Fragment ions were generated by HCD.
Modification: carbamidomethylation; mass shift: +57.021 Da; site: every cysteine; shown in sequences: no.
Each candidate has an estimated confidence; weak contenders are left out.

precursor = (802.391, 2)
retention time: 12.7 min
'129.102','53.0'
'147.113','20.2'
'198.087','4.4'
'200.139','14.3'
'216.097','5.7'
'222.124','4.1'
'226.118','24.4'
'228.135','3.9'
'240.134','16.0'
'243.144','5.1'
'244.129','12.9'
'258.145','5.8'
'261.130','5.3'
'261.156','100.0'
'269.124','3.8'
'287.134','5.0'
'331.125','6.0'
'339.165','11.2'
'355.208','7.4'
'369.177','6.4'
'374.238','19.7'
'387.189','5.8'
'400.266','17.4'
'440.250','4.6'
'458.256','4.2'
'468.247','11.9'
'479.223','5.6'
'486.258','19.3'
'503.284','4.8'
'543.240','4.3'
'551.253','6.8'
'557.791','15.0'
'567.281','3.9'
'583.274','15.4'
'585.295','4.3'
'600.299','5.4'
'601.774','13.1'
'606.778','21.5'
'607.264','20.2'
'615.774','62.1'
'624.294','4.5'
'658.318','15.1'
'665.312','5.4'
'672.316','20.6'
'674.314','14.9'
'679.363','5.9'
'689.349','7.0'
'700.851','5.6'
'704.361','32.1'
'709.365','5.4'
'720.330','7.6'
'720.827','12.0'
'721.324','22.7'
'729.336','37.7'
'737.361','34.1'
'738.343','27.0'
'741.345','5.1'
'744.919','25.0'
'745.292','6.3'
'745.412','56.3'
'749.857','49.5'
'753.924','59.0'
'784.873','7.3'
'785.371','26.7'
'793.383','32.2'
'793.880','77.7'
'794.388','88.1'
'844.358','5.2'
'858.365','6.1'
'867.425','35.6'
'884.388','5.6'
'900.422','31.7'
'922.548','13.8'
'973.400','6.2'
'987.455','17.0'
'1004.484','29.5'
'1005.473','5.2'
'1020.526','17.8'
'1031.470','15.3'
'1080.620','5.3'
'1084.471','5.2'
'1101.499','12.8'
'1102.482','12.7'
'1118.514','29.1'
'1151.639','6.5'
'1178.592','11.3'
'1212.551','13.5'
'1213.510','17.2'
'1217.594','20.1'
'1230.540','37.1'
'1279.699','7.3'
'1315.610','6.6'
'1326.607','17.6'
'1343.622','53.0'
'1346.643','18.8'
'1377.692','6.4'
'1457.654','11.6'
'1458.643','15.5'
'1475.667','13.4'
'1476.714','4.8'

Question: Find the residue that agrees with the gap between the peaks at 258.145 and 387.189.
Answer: Spacing 129.044 -> glutamate (E), residue mass 129.043.

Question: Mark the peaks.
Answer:
- 261.156: y2
- 794.388: prec-17^2+i
- 793.880: prec-17^2
- 615.774: b10^2
- 1343.622: b11
- 129.102: y1-18
- 729.336: b12^2
- 1230.540: b10
- 867.425: y7
- 737.361: b6
- 793.383: prec-18^2
- 704.361: y6
- 900.422: b7
- 1004.484: y8
- 1118.514: y9
- 738.343: y12^2
- 672.316: b11^2
- 607.264: b10-17^2
- 147.113: y1
- 1217.594: y10
- 374.238: y3
- 486.258: b4
- 1346.643: y11
- 1326.607: b11-17
- 1213.510: b10-17
- 987.455: b8
- 240.134: b2-18
- 1458.643: y12-17
- 583.274: b5-17
- 200.139: internal-IN-28
- 1475.667: y12
- 244.129: y2-17
- 1101.499: b9
- 720.827: b12-17^2
- 468.247: b4-18
- 1457.654: b12
- 720.330: b6-17
- 551.253: b9^2
- 369.177: b6^2
- 331.125: internal-SNE
- 258.145: b2
- 387.189: b3
- 600.299: b5
- 709.365: a6
- 665.312: y11-17^2
- 1084.471: b9-17
- 243.144: y2-18
- 503.284: y4
- 228.135: internal-IN

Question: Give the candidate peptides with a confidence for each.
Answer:
1) KEEVNHYSNEINK (prob. 0.99)

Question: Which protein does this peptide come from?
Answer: DNA-directed RNA polymerase I subunit RPA1 (POLR1A, O95602), residues 866 to 878.